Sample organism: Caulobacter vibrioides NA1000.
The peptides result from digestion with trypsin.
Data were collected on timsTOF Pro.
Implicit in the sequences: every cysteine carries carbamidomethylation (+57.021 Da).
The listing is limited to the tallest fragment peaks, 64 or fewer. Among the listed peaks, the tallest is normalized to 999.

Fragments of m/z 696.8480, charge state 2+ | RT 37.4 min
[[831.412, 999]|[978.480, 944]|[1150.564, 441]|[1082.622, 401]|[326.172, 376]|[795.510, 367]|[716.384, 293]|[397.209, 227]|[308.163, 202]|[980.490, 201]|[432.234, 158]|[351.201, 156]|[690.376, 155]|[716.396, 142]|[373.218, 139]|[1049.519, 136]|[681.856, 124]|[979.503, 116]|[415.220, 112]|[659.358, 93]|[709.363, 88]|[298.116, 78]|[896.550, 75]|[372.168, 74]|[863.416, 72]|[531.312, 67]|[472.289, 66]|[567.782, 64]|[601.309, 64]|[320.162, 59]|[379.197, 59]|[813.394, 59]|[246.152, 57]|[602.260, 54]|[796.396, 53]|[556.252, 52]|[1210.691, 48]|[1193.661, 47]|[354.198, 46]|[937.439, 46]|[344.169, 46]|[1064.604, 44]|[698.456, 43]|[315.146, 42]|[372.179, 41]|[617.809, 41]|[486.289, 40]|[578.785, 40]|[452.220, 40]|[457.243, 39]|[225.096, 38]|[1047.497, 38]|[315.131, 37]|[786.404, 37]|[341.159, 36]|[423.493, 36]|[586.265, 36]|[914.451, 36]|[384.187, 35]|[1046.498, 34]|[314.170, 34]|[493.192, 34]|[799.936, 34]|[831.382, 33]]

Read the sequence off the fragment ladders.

Precursor: m/z 696.8480; charge: 2+; neutral mass: 1391.681 Da.

y ladder, starting at 19.018 for water plus a proton, read from the C-terminus:
y2 246.152: +227.134 = perhaps A + R, or L/I + N, or Q + V (order unknown)
y3 432.234: +186.082 = W
y4 531.312: +99.078 = V
y5 659.358: +128.046 = Q
y6 716.384: +57.026 = G
y7 831.412: +115.028 = perhaps D
y8 978.480: +147.068 = F
y9 1049.519: +71.039 = A
y10 1150.564: +101.045 = T
Gap from the last y ion to MH+: 242.12 = perhaps E + L/I, or K + N (order unknown)

Combined: [gap 242.12]TAF[gap 115.028]GQVW[gap 227.134]. These steps give only the mass of each gap.

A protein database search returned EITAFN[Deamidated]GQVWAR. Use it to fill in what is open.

242.12: EI, 242.127 by calculation
115.028: N[Deamidated], 115.027 by calculation
227.134: AR, 227.138 by calculation
Whole peptide: calculated 1391.683 Da, measured 1391.681.

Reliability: 99%
Peak labels: 246.15: y2, 432.23: y3, 531.31: y4, 659.36: y5, 716.38: y6, 831.41: y7, 978.48: y8, 1049.52: y9, 1150.56: y10, 415.22: b4, 326.17: b3-H2O, 397.21: b4-H2O, 320.16: internal TAF